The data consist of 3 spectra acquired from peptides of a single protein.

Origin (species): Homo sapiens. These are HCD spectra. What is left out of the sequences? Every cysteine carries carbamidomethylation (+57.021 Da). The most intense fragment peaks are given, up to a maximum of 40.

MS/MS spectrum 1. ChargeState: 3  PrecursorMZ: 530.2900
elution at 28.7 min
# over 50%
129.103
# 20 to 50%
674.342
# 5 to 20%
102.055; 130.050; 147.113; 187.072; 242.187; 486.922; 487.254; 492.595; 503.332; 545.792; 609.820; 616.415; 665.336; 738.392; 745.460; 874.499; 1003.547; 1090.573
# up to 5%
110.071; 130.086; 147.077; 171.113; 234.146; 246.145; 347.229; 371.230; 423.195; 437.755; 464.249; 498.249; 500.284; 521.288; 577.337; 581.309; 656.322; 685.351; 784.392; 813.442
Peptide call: LKEGASEEEIRLSK
Probability correct: 99%
Peak labels: immonium E 102.055; y1-H2O 129.103; y1-NH3 130.086; y1 147.113; internal EG 187.072; y2 234.146; b2 242.187; y3 347.229; b3 371.230; y7(2+) 437.755; y13(3+) 492.595; y4 503.332; y9(2+) 545.792; y10(2+) 581.309; y11(2+) 609.820; y5 616.415; y12-H2O(2+) 665.336; y12(2+) 674.342; y13(2+) 738.392; y6 745.460; y7 874.499; y8 1003.547; y9 1090.573

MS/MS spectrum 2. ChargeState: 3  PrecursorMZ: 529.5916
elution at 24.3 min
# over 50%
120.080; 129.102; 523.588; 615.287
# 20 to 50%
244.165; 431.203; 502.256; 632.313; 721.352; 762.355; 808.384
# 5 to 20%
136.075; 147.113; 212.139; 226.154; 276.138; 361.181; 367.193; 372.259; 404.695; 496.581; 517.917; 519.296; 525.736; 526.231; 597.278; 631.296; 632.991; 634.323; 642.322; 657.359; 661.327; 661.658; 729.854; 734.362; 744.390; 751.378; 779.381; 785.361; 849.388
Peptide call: QYRPSFSSDM[Oxidation]KPK
Probability correct: 99%
Peak labels: immonium F 120.080; y1-H2O 129.102; immonium Y 136.075; y1 147.113; y2-H2O 226.154; y2 244.165; internal M[Oxidation]K 276.138; y6(2+) 361.181; y3 372.259; y7(2+) 404.695; b3-NH3 431.203; y4 519.296; precursor-H2O(3+) 523.588; b9-H2O(2+) 525.736; b9-NH3(2+) 526.231; b5-NH3 615.287; b5 632.313; y5 634.323; y6-CH4SO 657.359; y6 721.352; y12(2+) 729.854; y7-CH4SO 744.390; b6-NH3 762.355; b6 779.381; y7 808.384; b7-NH3 849.388

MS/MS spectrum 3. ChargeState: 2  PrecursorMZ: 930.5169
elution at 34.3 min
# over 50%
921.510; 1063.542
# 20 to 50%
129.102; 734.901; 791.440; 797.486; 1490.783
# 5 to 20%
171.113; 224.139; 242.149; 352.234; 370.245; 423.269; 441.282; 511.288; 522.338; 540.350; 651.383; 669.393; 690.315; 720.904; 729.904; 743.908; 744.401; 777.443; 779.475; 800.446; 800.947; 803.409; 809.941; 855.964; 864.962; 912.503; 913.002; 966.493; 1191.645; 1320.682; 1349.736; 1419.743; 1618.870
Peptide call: [Acetyl]-AKKAVEKPPQTEHIEL
Probability correct: 98%
Peak labels: internal AV 171.113; b2-H2O 224.139; b2 242.149; b3-H2O 352.234; b3 370.245; b4-H2O 423.269; b4 441.282; y4 511.288; b5-H2O 522.338; b5 540.350; b6-H2O 651.383; b6 669.393; internal PPQTEH 690.315; b13-H2O(2+) 734.901; b13(2+) 743.908; b7-H2O 779.475; b14-H2O(2+) 791.440; b7 797.486; b14(2+) 800.446; y14-H2O(2+) 800.947; y14(2+) 809.941; b15-H2O(2+) 855.964; b15(2+) 864.962; precursor-H2O(2+) 921.510; y8 966.493; y9 1063.542; y10 1191.645; y11 1320.682; b12 1349.736; y12 1419.743; y13 1490.783; y14 1618.870

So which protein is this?
Liver carboxylesterase 1 (CES1, P23141).

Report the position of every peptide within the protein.
QYRPSFSSDMKPK (450-462), LKEGASEEEIRLSK (481-494), AKKAVEKPPQTEHIEL (552-567).

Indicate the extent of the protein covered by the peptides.
43 of 567 residues, which is 8%.